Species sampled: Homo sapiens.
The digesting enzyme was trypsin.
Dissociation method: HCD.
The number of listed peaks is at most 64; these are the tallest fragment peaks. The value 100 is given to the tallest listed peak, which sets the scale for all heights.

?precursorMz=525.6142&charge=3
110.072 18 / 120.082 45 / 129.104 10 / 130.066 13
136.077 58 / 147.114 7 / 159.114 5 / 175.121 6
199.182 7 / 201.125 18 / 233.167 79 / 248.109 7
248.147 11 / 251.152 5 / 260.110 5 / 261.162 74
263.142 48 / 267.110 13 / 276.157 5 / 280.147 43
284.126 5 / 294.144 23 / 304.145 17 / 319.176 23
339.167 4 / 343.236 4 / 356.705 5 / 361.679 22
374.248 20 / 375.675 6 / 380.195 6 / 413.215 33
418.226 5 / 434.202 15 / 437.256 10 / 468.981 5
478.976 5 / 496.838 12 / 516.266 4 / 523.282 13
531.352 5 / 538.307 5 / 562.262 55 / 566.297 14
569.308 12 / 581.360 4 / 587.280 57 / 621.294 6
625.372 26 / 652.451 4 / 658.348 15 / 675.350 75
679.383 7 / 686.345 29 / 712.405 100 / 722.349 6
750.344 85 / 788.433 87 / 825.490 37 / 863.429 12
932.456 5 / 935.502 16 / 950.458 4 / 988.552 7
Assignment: RM[+15.9949]PWYLSVIHEK (prob. 0.99)
Mods: oxidation on M2
Precursor mass error: +8.4 ppm
Matched intensity: 43%
Backbone bonds with an ion: 8 of 11
Species: Homo sapiens
Neutral mass: 1573.821 Da
Matched peaks: immonium H 110.072 | y1-H2O 129.104 | y2-NH3^2 130.066 | immonium Y 136.077 | y1 147.114 | y2 276.157 | b4^2 294.144 | b2 304.145 | y6^2 356.705 | b5^2 375.675 | IHE internal 380.195 | y3 413.215 | SVIH internal 437.256 | b8-H2O^2 516.266 | b4-CH4SO 523.282 | b4 587.280 | y5 625.372 | b5-CH4SO 686.345 | y6 712.405 | a5 722.349 | b5 750.344 | y7 825.490 | b6 863.429 | b7-H2O 932.456 | b7 950.458 | y8 988.552